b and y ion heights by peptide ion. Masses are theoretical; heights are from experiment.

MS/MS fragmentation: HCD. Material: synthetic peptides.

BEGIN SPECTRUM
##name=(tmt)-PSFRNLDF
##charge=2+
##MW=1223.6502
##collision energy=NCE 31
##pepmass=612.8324
166.0863/10.0 "y1"
281.1132/5.0 "y2"
359.2159/5.0 "b4(2+)"
414.2550/4.0 "b2"
416.2374/10.0 "b5(2+)"
472.7794/9.0 "b6(2+)"
530.2928/100.0 "b7(2+)"
561.3234/7.0 "b3"
811.4097/2.0 "y6"
898.4418/3.0 "y7"
944.5515/2.0 "b6"
1059.5785/2.0 "b7"
END SPECTRUM

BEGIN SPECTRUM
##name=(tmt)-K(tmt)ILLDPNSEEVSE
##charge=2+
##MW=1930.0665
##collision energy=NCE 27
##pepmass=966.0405
148.0604/1.0 "y1"
235.0925/6.0 "y2"
334.1609/2.0 "y3"
463.2035/1.0 "y4"
569.8837/1.0 "b6(2+)"
587.4281/4.0 "b1"
626.9051/5.0 "b7(2+)"
670.4211/7.0 "b8(2+)"
700.5121/4.0 "b2"
734.9424/23.0 "b9(2+)"
799.4637/100.0 "b10(2+)"
813.5963/5.0 "b3"
848.9979/65.0 "b11(2+)"
890.3738/17.0 "y8"
892.5139/20.0 "b12(2+)"
926.6803/8.0 "b4"
1005.4007/1.0 "y9"
1041.7073/34.0 "b5"
1252.8030/1.0 "b7"
END SPECTRUM

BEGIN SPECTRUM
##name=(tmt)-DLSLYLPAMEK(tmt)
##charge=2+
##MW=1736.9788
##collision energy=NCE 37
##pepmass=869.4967
345.1971/38.0 "b1"
376.2757/32.0 "y1"
402.7280/1.0 "y5(2+)"
458.2812/20.0 "b2"
505.3183/16.0 "y2"
545.3132/44.0 "b3"
636.3588/16.0 "y3"
658.3973/48.0 "b4"
707.3959/6.0 "y4"
804.4487/100.0 "y5"
821.4606/71.0 "b5"
917.5328/22.0 "y6"
934.5447/38.0 "b6"
1080.5961/14.0 "y7"
1102.6345/5.0 "b8"
1193.6802/6.0 "y8"
1233.6750/1.0 "b9"
1280.7122/6.0 "y9"
1362.7177/2.0 "b10"
1393.7963/3.0 "y10"
END SPECTRUM

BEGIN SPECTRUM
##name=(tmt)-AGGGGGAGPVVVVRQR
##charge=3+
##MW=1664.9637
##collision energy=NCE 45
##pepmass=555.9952
175.1190/33.0 "y1"
279.6772/1.0 "y4(2+)"
301.2073/13.0 "b1"
303.1775/16.0 "y2"
358.2288/5.0 "b2"
378.7456/4.0 "y6(2+)"
415.2502/7.0 "b3"
428.2798/1.0 "y7(2+)"
459.2786/3.0 "y3"
472.2717/12.0 "b4"
476.8062/7.0 "y8(2+)"
505.3169/6.0 "y9(2+)"
529.2932/19.0 "b5"
540.8354/2.0 "y10(2+)"
569.3462/2.0 "y11(2+)"
586.3146/90.0 "b6"
597.8569/2.0 "y12(2+)"
626.3677/2.0 "y13(2+)"
654.8784/2.0 "y14(2+)"
657.3517/30.0 "b7"
683.3891/7.0 "y15(2+)"
714.3732/100.0 "b8"
756.4839/8.0 "y6"
811.4260/2.0 "b9"
855.5523/3.0 "y7"
910.4944/7.0 "b10"
952.6050/3.0 "y8"
1009.6265/4.0 "y9"
1080.6637/1.0 "y10"
1207.6996/1.0 "b13"
END SPECTRUM

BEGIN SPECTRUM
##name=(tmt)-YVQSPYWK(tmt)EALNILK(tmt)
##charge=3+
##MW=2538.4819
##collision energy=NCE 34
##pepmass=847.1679
376.2757/100.0 "y1"
393.2336/66.7 "b1"
489.3598/66.7 "y2"
492.3019/66.7 "b2"
620.3605/66.7 "b3"
707.3926/33.3 "b4"
716.4868/66.7 "y4"
755.9266/33.3 "b8(2+)"
820.4479/66.7 "b9(2+)"
829.5709/33.3 "y5"
855.9664/66.7 "b10(2+)"
900.6080/33.3 "y6"
912.5084/33.3 "b11(2+)"
917.0555/66.7 "y11(2+)"
960.5716/33.3 "y12(2+)"
969.5299/66.7 "b12(2+)"
1074.1351/33.3 "y14(2+)"
END SPECTRUM

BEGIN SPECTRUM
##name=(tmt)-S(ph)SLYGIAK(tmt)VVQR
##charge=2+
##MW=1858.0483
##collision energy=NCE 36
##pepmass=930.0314
175.1190/100.0 "y1"
303.1775/30.0 "y2"
397.1686/24.0 "b1"
402.2459/31.0 "y3"
465.3083/9.0 "y6(2+)"
484.2006/6.0 "b2"
501.3144/31.0 "y4"
550.3611/15.0 "y8(2+)"
597.2847/5.0 "b3"
631.8928/20.0 "y9(2+)"
679.8779/5.0 "b8(2+)"
688.4348/6.0 "y10(2+)"
731.9508/13.0 "y11(2+)"
817.3694/5.0 "b5"
858.5723/19.0 "y5"
929.6094/53.0 "y6"
1042.6935/14.0 "y7"
1099.7148/68.0 "y8"
1262.7782/53.0 "y9"
1375.8623/17.0 "y10"
1462.8943/23.0 "y11"
END SPECTRUM

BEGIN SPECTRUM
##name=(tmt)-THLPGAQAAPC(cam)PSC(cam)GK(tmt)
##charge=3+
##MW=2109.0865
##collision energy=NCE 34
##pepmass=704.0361
291.1841/2.0 "b3(2+)"
297.1676/2.0 "y3(2+)"
331.2179/2.0 "b1"
339.7104/2.0 "b4(2+)"
340.6836/1.0 "y4(2+)"
368.2212/11.0 "b5(2+)"
376.2757/4.0 "y1"
389.2100/32.0 "y5(2+)"
403.7397/19.0 "b6(2+)"
433.2972/14.0 "y2"
467.7690/100.0 "b7(2+)"
468.2768/59.0 "b2"
469.2253/12.0 "y6(2+)"
503.2876/98.0 "b8(2+)"
517.7516/40.0 "y7(2+)"
538.8062/30.0 "b9(2+)"
553.2702/6.0 "y8(2+)"
581.3608/57.0 "b3"
593.3278/12.0 "y3"
667.3478/1.0 "b11(2+)"
680.3599/8.0 "y4"
735.4351/2.0 "b5"
759.3903/2.0 "b13(2+)"
777.4127/69.0 "y5"
806.4722/9.0 "b6"
934.5308/5.0 "b7"
937.4433/7.0 "y6"
1005.5679/8.0 "b8"
1034.4961/45.0 "y7"
1076.6050/16.0 "b9"
1105.5332/3.0 "y8"
1176.5703/1.0 "y9"
END SPECTRUM

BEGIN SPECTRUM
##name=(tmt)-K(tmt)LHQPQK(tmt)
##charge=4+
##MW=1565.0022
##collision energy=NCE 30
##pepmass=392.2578
279.8619/4.0 "b3(3+)"
294.2177/7.0 "b1(2+)"
301.1972/38.0 "y3(2+)"
322.5481/15.0 "b4(3+)"
350.7597/29.0 "b2(2+)"
376.2757/71.0 "y1"
419.2892/100.0 "b3(2+)"
483.3185/38.0 "b4(2+)"
504.3343/25.0 "y2"
601.3871/42.0 "y3"
700.5121/4.0 "b2"
END SPECTRUM